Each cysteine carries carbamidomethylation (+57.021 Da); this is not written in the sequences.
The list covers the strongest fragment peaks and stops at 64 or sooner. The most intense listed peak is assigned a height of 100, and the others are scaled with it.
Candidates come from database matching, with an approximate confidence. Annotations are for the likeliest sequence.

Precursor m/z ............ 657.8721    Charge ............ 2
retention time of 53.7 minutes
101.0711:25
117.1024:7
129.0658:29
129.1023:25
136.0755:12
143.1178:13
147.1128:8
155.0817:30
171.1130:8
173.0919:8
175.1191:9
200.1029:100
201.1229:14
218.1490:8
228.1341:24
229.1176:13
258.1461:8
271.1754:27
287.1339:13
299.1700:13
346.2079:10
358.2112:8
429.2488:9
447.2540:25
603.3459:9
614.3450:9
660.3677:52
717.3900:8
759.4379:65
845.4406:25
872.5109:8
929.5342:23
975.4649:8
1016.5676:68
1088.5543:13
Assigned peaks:
ion	m/z
b3	200.1029
y12	1016.5676
y9	759.4379
y8	660.3677
b2	129.0658
y3-H2O	271.1754
y1-H2O	129.1023
a2	101.0711
y5	447.2540
y11	929.5342
y2-NH3	201.1229
internal AV-CO	143.1178
b4	299.1700
y4	346.2079
y7	603.3459
y5-H2O	429.2488
internal AVS	258.1461
y1	147.1128
y2	218.1490
y10	872.5109
internal AV	171.1130
Best candidate: GAAVSGIVGGVTGAAK, 99%
PTMs: none
Formula: C56H99N17O19
Precursor mass error: -0.5 ppm
Explained intensity: 74%
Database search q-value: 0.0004
Precursor neutral mass: 1313.730 Da

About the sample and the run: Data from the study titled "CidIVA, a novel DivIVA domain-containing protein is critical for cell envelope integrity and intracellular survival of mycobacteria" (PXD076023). The study examines the function of DivIVA-domain proteins of Mycobacterium smegmatis, here the interaction partners of Msm5083 in lipid biogenesis. Anti-FLAG immunoprecipitates from a strain expressing 3XFLAG-tagged Msm5083 and from a control strain carrying the empty 3XFLAG vector, both grown 12 h, were compared in four biological replicates each. Protease: trypsin. Precursors were fragmented using HCD; instrument: orbitrap.